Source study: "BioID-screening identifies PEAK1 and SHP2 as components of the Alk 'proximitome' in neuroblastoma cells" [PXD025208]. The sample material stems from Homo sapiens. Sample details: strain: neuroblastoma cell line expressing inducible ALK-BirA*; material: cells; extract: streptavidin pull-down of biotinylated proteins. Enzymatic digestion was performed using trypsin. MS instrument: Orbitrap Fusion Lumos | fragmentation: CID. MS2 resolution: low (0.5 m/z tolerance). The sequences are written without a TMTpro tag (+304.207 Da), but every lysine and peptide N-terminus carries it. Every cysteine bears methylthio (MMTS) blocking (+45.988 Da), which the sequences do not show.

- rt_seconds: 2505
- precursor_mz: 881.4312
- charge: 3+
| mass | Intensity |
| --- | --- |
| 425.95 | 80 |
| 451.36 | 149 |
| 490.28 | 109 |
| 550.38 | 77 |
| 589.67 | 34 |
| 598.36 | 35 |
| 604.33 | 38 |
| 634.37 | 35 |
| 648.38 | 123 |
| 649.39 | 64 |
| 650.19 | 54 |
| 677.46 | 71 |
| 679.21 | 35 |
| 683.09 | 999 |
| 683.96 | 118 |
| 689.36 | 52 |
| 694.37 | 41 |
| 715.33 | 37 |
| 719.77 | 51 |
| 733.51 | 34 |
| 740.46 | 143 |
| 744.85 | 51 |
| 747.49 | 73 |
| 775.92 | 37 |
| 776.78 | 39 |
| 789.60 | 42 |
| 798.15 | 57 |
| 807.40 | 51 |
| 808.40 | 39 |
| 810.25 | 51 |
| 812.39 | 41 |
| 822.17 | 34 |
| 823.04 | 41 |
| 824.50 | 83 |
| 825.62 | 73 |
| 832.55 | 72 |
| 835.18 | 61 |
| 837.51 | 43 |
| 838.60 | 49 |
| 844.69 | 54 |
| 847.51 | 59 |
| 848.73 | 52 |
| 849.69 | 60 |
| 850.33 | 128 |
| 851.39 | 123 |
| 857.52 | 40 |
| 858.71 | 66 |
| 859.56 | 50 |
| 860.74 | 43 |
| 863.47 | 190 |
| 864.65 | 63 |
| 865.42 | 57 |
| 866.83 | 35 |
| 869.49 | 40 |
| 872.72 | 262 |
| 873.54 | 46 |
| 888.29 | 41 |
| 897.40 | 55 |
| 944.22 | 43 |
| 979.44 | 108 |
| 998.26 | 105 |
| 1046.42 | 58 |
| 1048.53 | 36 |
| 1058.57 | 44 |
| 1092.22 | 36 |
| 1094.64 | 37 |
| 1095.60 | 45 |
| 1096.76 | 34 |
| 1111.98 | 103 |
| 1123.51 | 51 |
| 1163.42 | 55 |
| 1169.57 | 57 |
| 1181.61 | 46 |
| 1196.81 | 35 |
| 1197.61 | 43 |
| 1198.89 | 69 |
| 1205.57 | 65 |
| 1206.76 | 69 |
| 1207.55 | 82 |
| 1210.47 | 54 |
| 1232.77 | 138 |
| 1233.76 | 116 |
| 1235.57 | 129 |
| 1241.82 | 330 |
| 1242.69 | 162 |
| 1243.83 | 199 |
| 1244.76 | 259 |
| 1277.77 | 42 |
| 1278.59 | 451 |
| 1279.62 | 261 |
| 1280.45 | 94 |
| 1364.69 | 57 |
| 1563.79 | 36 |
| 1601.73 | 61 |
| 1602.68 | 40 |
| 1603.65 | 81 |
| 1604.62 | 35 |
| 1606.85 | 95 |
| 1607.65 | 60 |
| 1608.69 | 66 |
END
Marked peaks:
y(1)+ +K 451.36
y(3)+ +NE 694.37
y(10)+ 1364.69
y(10)++ 683.09
y(11)++ +N(deam) 740.46
y(12)++ +A 775.92
y(16)++ 998.26
b(4)+ 648.38
b(6)+ +SD 850.33
b(7)+ +E 979.44
b(7)++ 490.28
b(10)+ +LAN(deam) 1278.59
b(13)+ +GEV 1563.79
b(4)+ M+1 649.39
b(10)+ M+1 1279.62
Best hit: GGNDSDELAN(deam)GEVGGDRNEK - 98%
Modified residues: deamidation on N10
Elemental formula: C94[13C]14H174N28[15N]4O44
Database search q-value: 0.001
Stretches of unproven order: G1-D4, S5-D6, G11-V13, G14-R17, N18-E19